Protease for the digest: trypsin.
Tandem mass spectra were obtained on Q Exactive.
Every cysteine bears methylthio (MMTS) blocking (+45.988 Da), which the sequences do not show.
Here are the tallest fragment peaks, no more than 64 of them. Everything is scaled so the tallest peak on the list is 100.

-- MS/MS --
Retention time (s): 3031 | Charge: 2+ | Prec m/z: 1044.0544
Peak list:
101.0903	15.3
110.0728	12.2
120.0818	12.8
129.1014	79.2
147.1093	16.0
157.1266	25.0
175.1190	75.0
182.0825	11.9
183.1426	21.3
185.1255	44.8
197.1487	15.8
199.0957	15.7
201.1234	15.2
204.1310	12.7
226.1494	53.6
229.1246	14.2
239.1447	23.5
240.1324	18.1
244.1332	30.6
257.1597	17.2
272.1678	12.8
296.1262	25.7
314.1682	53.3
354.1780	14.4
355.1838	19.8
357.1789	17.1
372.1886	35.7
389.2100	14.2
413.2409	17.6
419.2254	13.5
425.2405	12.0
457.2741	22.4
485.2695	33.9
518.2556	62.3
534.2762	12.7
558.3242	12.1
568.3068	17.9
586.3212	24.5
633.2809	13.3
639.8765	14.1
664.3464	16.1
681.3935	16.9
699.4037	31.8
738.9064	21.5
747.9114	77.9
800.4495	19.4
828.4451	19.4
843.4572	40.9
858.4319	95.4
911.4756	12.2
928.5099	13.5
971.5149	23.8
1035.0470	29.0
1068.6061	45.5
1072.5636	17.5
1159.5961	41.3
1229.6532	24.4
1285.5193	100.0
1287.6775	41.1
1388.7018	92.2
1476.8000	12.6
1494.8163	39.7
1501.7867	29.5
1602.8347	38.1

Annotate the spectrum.
175.1190,y(1) +R
389.2100,y(3) +VD
518.2556,y(4) +E
633.2809,y(5) +D
858.4319,y(7) +PK
971.5149,y(8) +L
1072.5636,y(9) +T
1159.5961,y(10) +S
1388.7018,y(13) +TGA
1501.7867,y(14) +I
1602.8347,y(15) +T
257.1597,b(2) +KQ
372.1886,b(3) +D
485.2695,b(4) +I
586.3212,b(5) +T
699.4037,b(6) +I
800.4495,b(7) +T
928.5099,b(9) +GA
240.1324,b(2)-NH3
354.1780,b(3)-H2O
568.3068,b(5)-H2O
681.3935,b(6)-H2O
911.4756,b(9)-NH3
457.2741,a(4)
558.3242,a(5)
1035.0470,precursor-H2O++
357.1789,internal QDI

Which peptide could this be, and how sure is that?
KQDITITGASTLPKDEVDR 99%

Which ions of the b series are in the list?
b2, b3, b4, b5, b6, b7 and b9.